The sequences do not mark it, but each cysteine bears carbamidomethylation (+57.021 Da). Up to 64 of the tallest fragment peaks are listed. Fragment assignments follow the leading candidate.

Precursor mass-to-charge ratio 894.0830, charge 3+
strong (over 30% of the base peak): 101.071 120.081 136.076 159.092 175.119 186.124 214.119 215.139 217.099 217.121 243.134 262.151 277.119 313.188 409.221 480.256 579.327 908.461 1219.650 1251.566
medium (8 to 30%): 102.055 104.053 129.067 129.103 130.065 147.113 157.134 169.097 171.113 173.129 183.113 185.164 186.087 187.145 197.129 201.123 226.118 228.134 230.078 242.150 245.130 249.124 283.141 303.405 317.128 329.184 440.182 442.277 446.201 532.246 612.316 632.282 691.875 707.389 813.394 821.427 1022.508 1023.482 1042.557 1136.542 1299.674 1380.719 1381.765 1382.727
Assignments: immonium Q at 101.07 | immonium F at 120.08 | immonium W at 159.09 | internal VA at 171.11 | y1 at 175.12 | internal GQ at 186.09 | a2 at 186.12 | b2 at 214.12 | internal QP at 226.12 | internal QV at 228.13 | internal DN at 230.08 | internal PF at 245.13 | y2 at 262.15 | internal GQP at 283.14 | b3 at 313.19 | y3 at 409.22 | internal PFSN at 446.20 | y4 at 480.26 | y5 at 579.33 | b6 at 612.32 | internal PFSNW at 632.28 | y6 at 707.39 | y7 at 821.43 | y8 at 908.46 | y9 at 1022.51 | y10 at 1136.54 | y11 at 1251.57
Best candidate: NVVNGQPFSNWWDNNSNQVAFSR
Probability: 99%
Close rivals: none
Error: +2.1 ppm
Precursor neutral mass: 2679.227 Da
Residues the ladder does not order: N1-V2, N4-Q6, P7-W12

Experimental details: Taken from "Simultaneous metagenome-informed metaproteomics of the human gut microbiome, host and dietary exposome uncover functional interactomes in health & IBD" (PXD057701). The study covers Homo sapiens and Mus musculus. Metagenome-informed metaproteomics of stool and mucosa was used to profile host, dietary and microbial proteins together in mice and humans under colonization, diet changes, antibiotic perturbation and inflammation. These runs are mouse stool samples taken at different days of an antibiotic (ampicillin) perturbation. Peptides were produced with trypsin as the protease. Peptide fragmentation: HCD.